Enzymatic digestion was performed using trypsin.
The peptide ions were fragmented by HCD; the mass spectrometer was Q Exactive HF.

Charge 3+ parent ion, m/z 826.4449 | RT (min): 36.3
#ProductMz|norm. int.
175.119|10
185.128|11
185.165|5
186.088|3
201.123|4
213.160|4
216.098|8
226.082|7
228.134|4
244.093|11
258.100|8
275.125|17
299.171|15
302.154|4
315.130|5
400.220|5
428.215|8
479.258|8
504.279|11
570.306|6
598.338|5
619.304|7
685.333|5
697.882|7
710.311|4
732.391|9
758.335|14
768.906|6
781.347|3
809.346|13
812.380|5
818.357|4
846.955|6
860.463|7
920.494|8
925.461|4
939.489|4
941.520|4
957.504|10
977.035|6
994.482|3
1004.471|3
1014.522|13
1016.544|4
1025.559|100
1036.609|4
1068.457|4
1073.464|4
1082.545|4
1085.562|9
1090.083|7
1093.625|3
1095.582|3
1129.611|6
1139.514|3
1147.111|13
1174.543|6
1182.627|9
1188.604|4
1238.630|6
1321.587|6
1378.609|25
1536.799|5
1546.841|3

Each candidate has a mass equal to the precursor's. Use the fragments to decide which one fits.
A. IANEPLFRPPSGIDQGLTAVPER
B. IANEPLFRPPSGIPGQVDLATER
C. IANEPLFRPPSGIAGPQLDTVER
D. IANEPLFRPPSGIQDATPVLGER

(C)
b and y ions with a match: 15 for A, 16 for B, 21 for C and 17 for D.

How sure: almost certain
Peak annotations: 175.12 y1 +R; 504.28 y4 +TVE; 619.30 y5 +D; 732.39 y6 +L; 957.50 y8 +PQ; 479.26 y8++; 1014.52 y9 +G; 1085.56 y10 +A; 1536.80 y15; 768.91 y15++; 846.96 y16++ +R; 920.49 y17++ +F; 977.04 y18++ +L; 1025.56 y19++ +P; 1090.08 y20++ +E; 1147.11 y21++ +N; 1182.63 y22++ +A; 185.13 b2 +IA; 299.17 b3 +N; 428.22 b4 +E; 941.52 b8; 939.49 y8-H2O; 1238.63 y12-NH3; 1016.54 y19-H2O++; 400.22 a4; 186.09 int. AN; 201.12 int. TV; 216.10 int. NE-CO; 226.08 int. NE-H2O; 244.09 int. NE; 315.13 int. ANE